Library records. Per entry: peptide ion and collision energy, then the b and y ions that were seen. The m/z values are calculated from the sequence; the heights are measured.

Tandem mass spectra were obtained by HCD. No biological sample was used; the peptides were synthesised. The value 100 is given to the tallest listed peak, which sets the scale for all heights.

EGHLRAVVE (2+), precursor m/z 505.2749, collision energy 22
148.060(34) (y1) / 247.129(45) (y2) / 324.130(11) (b3) /
382.214(39) (b7++) / 412.243(51) (y7++) / 431.748(100) (b8++) /
437.214(6) (b4) / 440.754(13) (y8++) / 573.336(14) (y5) /
593.315(5) (b5) / 664.353(5) (b6) / 686.420(18) (y6) /
763.421(45) (b7) / 862.489(28) (b8)

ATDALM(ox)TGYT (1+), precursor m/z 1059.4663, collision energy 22
359.156(5) (b4) / 472.240(12) (b5) / 588.233(41) (y5) /
619.276(53) (b6) / 701.317(15) (y6) / 720.323(36) (b7) /
772.355(5) (y7) / 777.345(34) (b8) / 887.382(4) (y8) /
940.408(100) (b9)

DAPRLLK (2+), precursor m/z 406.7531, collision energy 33
147.113(38) (y1) / 187.071(15) (b2) / 220.616(4) (b4++) /
260.197(7) (y2) / 313.721(40) (y5++) / 349.240(23) (y6++) /
373.281(3) (y3) / 440.225(19) (b4) / 529.382(6) (y4) /
553.309(23) (b5) / 626.435(100) (y5) / 666.393(16) (b6) /
697.472(2) (y6)

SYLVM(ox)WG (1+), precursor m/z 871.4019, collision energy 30
251.103(73) (b2) / 262.119(20) (y2) / 364.187(100) (b3) /
409.154(78) (y3) / 463.255(28) (b4) / 508.222(6) (y4) /
610.291(14) (b5)

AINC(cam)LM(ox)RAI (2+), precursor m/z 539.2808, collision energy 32
132.102(8) (y1) / 185.128(41) (b2) / 203.139(2) (y2) /
299.171(14) (b3) / 359.240(20) (y3) / 390.199(10) (y6++) /
438.215(3) (b7++) / 447.220(10) (y7++) / 459.202(7) (b4) /
503.762(3) (y8++) / 506.276(36) (y4) / 619.360(40) (y5) /
779.390(44) (y6) / 875.423(4) (b7) / 893.433(100) (y7) /
946.460(3) (b8) / 1006.517(2) (y8)

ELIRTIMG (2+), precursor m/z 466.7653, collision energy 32
207.080(67) (y2) / 243.134(16) (b2) / 512.319(11) (b4) /
577.313(41) (y5) / 613.367(44) (b5) / 690.397(100) (y6) /
726.451(67) (b6) / 803.481(9) (y7)

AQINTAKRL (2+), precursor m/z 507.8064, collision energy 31
200.103(93) (b2) / 288.203(6) (y2) / 313.187(6) (b3) /
351.716(10) (y6++) / 408.259(28) (y7++) / 416.298(5) (y3) /
472.288(9) (y8++) / 487.335(18) (y4) / 588.383(28) (y5) /
702.426(100) (y6) / 815.510(96) (y7)

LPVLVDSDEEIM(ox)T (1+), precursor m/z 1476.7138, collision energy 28
211.144(3) (b2) / 267.101(6) (y2) / 310.213(20) (b3) /
380.185(7) (y3) / 423.297(20) (b4) / 509.228(2) (y4) /
522.365(30) (b5) / 637.392(34) (b6) / 638.270(2) (y5) /
724.424(10) (b7) / 839.451(34) (b8) / 840.329(4) (y7) /
955.356(6) (y8) / 968.494(31) (b9) / 1054.424(5) (y9) /
1097.536(100) (b10) / 1167.509(6) (y10) / 1210.620(70) (b11) /
1357.656(24) (b12) / 1363.630(4) (y12)

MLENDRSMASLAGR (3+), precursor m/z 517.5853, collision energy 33
175.119(4) (y1) / 232.140(2) (y2) / 245.132(7) (b2) /
303.178(6) (y3) / 416.262(3) (y4) / 474.756(10) (y9++) /
503.294(7) (y5) / 532.269(3) (y10++) / 574.331(7) (y6) /
589.291(25) (y11++) / 653.812(100) (y12++) / 705.371(2) (y7) /
710.354(59) (y13++) / 792.403(4) (y8) / 846.377(1) (b7)

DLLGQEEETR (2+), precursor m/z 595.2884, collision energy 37
175.119(11) (y1) / 229.118(45) (b2) / 276.167(24) (y2) /
342.202(3) (b3) / 405.209(10) (y3) / 534.252(16) (y4) /
663.294(22) (y5) / 791.353(12) (y6) / 848.374(100) (y7) /
961.458(27) (y8)

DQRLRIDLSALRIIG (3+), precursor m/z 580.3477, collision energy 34
189.123(14) (y2) / 335.193(9) (b5++) / 391.735(59) (b6++) /
400.194(5) (b3) / 449.249(100) (b7++) / 571.393(14) (y5) /
584.825(18) (b10++) / 641.367(9) (b11++) / 642.430(23) (y6) /
670.425(23) (y12++) / 729.462(36) (y7) / 842.546(73) (y8) /
957.573(5) (y9)

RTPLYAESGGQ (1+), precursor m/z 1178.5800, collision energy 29
258.156(18) (b2) / 348.151(6) (y4) / 468.293(13) (b4) /
548.231(6) (y6) / 631.356(10) (b5) / 711.294(9) (y7) /
831.436(100) (b7) / 918.468(15) (b8) / 921.431(41) (y9) /
975.489(12) (b9) / 1022.479(13) (y10) / 1032.511(52) (b10)

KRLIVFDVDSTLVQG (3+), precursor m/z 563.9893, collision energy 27
204.098(33) (y2) / 303.166(5) (y3) / 436.771(3) (b7++) /
486.305(4) (b8++) / 511.371(3) (b4) / 543.819(4) (b9++) /
587.335(5) (b10++) / 610.440(7) (b5) / 637.859(46) (b11++) /
694.401(100) (b12++) / 743.935(40) (b13++) / 757.508(3) (b6) /
872.535(6) (b7) / 971.604(3) (b8) / 1086.631(2) (b9) /
1274.710(3) (b11) / 1387.794(2) (b12)

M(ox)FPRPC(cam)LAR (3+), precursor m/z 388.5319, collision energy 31
175.119(25) (y1) / 246.156(6) (y2) / 308.665(7) (y5++) /
359.240(5) (y3) / 386.716(9) (y6++) / 435.242(100) (y7++) /
508.777(15) (y8++) / 519.271(4) (y4) / 616.324(42) (y5)